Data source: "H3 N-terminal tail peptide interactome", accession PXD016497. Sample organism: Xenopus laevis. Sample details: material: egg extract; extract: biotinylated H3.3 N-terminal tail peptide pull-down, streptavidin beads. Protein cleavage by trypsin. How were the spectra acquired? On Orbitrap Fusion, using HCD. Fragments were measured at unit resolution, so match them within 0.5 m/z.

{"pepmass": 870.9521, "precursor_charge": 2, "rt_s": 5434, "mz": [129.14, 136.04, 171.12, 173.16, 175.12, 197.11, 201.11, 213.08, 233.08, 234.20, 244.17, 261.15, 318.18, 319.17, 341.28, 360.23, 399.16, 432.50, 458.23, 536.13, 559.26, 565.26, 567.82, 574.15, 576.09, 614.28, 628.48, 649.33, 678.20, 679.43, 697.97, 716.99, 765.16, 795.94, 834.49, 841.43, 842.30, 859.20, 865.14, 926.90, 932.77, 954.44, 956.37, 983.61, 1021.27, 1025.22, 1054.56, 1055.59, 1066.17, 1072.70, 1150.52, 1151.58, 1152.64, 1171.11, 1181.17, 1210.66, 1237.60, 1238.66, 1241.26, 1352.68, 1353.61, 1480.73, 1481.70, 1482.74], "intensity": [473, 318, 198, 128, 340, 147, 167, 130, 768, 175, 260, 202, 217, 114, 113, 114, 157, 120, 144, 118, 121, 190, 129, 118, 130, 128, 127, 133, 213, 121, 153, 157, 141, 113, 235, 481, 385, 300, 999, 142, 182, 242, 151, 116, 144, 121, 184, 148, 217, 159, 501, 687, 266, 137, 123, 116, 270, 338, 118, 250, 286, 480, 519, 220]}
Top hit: FIGADSPVIYITCSVR (0.99)
Modified residues: none
Molecular formula: C79H125N19O23S
Precursor error: -1.1 ppm
Backbone bonds with an ion: 10 of 15
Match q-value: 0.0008
Source protein: Zona pellucida sperm-binding protein 3 (LOC108703555, A0A8J0U2G9)
Location: 299-314
Measured neutral mass: 1739.890 Da
Fragment annotation: 233.08 a_2, 1481.70 y_14 13C, 1150.52 y_10, 841.43 y_7, 1480.73 y_14, 175.12 y_1, 136.04 immonium Y, 1237.60 y_11, 1352.68 y_12, 954.44 y_8, 318.18 b_3, 678.20 y_6, 261.15 b_2, 565.26 y_5, 576.09 y_10^2